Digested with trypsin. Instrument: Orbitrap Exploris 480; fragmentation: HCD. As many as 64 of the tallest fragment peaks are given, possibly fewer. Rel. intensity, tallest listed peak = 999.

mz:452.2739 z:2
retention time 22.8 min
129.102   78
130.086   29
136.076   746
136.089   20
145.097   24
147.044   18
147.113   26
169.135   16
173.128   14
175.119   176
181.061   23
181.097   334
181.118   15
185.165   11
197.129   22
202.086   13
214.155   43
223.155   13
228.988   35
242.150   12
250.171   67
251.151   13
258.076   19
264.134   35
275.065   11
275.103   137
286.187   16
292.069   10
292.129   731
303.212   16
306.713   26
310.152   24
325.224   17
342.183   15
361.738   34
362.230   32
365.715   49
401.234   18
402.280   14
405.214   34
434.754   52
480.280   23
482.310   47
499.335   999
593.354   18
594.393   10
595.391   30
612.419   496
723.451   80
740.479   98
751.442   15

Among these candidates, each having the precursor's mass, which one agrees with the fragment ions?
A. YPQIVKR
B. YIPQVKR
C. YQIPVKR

(C)
b and y ions matched in the spectrum: 4 for A, 4 for B and 10 for C.

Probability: 99%
Fragment ions: 136.076 immonium Y | 169.135 int. PV-CO | 175.119 y1 | 197.129 int. PV | 214.155 int. QI-CO | 242.150 int. QI | 250.171 y4^2 | 264.134 a2 | 275.103 b2-NH3 | 286.187 y2-NH3 | 292.129 b2 | 303.212 y2 | 306.713 y5^2 | 325.224 int. PVK | 362.230 y6-NH3^2 | 402.280 y3 | 405.214 b3 | 482.310 y4-NH3 | 499.335 y4 | 595.391 y5-NH3 | 612.419 y5 | 723.451 y6-NH3 | 740.479 y6